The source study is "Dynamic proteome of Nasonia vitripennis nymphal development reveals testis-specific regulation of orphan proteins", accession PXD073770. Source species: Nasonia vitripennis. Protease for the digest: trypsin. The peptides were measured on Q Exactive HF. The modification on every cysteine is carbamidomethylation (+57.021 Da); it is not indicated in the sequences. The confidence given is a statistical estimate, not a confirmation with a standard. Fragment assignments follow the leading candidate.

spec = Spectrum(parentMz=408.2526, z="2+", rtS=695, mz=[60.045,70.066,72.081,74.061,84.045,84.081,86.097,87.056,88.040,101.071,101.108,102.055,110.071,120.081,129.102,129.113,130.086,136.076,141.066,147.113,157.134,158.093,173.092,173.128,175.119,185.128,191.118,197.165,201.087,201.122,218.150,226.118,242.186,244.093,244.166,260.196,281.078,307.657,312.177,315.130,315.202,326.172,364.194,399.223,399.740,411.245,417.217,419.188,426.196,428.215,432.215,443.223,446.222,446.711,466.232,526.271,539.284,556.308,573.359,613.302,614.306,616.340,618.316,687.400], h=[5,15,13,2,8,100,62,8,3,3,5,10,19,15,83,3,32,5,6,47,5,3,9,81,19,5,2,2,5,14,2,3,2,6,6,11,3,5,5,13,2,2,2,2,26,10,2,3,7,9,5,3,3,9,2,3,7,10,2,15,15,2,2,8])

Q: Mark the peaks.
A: 147.113 y1 +K | 260.196 y2 +I | 573.359 y5 +EAI | 687.400 y6 +N | 443.223 b4 | 556.308 b5 +I | 129.102 y1-H2O | 130.086 y1-NH3 | 242.186 y2-H2O | 226.118 b2-NH3 | 426.196 b4-NH3 | 539.284 b5-NH3 | 101.108 a1 | 399.740 precursor-NH3++ | 315.130 internal NEA | 428.215 internal NEAI | 84.045 imm E-H2O | 84.081 imm K-NH3 | 86.097 imm L/I | 87.056 imm N | 102.055 imm E

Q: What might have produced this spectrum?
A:
#1 KNEAIIK (0.99)

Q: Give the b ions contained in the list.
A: b4 and b5.

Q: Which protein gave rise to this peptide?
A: Protein transport protein Sec31A (A0A7M7PZU5), residues 201 to 207 (shared; other genes: 4).

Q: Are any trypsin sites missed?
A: 1, C-terminal to K1.